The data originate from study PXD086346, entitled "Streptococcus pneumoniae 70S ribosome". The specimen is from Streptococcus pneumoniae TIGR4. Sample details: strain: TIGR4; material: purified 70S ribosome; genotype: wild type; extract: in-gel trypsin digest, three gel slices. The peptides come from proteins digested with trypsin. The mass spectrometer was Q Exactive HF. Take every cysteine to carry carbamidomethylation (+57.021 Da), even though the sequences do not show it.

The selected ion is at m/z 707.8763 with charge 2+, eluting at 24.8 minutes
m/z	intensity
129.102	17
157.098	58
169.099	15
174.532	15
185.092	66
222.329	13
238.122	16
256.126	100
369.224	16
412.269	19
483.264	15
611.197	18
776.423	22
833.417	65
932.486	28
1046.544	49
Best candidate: SPALNVGYNSHKK
Estimated confidence: 0.99
Other contenders: none
Modifications: none | Formula: C62H99N19O19 | Precursor error: +1.1 ppm | Bonds covered: 6 of 12 | From protein: Small ribosomal subunit protein uS12 (rpsL, P0A4A7) | Protein positions: 21-33 | Taxon: Streptococcus pneumoniae
Labelled peaks:
412.27: y3
833.42: y7
932.49: y8
1046.54: y9
185.09: b2
256.13: b3
483.26: b5
129.10: y1-H2O
238.12: b3-H2O
157.10: a2
169.10: int PA